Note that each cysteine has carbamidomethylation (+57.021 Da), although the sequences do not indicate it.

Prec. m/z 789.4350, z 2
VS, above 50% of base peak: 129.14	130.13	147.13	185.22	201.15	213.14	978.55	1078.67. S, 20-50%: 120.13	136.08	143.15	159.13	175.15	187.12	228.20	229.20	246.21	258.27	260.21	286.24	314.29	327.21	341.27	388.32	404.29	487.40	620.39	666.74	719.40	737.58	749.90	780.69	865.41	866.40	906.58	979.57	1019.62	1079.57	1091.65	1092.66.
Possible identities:
1) DLQQDHQLIVGAIK: 0.99
Elemental formula: C69H116N20O22; Theoretical neutral mass: 1576.8573 Da; Error: -1.2 ppm; Bonds covered: 5 of 13; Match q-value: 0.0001
Fragment annotation: 129.14 (y1-H2O) | 147.13 (y1) | 201.15 (a2) | 260.21 (y2) | 314.29 (y3-NH3) | 388.32 (y4) | 487.40 (y5) | 719.40 (b6-H2O) | 780.69 (prec-H2O(2+)) | 865.41 (b7) | 866.40 (b7+i) | 978.55 (b8 or y9) | 1091.65 (b9)

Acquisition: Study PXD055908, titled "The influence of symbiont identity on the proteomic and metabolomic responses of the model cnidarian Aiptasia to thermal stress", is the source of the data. This sample is of Exaiptasia diaphana origin. Sample conditions: material: host tissue fraction (symbionts removed). Peptides were produced with trypsin as the protease. Fragmentation: HCD; instrument: Orbitrap Fusion Lumos. Fragment masses are of low resolution, good to about 0.5 m/z.